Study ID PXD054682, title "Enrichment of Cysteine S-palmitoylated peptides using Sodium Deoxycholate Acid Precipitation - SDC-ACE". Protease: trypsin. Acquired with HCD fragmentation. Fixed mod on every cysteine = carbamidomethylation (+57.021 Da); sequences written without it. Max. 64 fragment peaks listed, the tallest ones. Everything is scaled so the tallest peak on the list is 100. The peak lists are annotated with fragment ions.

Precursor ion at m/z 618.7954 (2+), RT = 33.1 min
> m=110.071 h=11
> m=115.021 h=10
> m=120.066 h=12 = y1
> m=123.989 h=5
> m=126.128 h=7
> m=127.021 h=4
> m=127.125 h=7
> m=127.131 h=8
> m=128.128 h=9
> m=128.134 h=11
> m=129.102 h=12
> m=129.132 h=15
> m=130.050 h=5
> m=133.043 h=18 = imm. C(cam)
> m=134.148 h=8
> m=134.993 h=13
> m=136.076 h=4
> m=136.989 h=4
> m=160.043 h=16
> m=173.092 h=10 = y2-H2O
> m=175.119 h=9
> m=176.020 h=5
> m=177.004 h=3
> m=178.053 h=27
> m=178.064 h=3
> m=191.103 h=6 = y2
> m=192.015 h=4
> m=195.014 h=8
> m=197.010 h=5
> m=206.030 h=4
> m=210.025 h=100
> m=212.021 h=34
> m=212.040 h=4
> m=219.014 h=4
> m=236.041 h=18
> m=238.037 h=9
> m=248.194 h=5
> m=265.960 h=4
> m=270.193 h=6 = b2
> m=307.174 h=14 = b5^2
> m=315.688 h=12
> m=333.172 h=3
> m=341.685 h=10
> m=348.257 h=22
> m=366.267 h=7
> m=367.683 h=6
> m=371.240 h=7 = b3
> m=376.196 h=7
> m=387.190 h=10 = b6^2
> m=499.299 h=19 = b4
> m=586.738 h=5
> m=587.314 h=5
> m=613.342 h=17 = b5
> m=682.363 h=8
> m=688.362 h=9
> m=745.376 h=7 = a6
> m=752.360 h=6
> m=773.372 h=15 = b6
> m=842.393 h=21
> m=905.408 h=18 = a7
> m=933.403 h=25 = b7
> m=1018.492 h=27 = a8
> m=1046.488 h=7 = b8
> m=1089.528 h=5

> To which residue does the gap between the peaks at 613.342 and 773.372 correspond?
Gap of 160.030 observed, consistent with residue mass 160.031 for cysteine (C) with carbamidomethylation.

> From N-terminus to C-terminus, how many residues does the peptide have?
10 residues long.

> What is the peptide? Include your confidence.
RITQNCCLAT [near certain, 99%]

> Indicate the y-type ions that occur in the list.
y1 and y2.

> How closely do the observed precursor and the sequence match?
Calculated m/z 618.7948 implies an error of +0.9 ppm.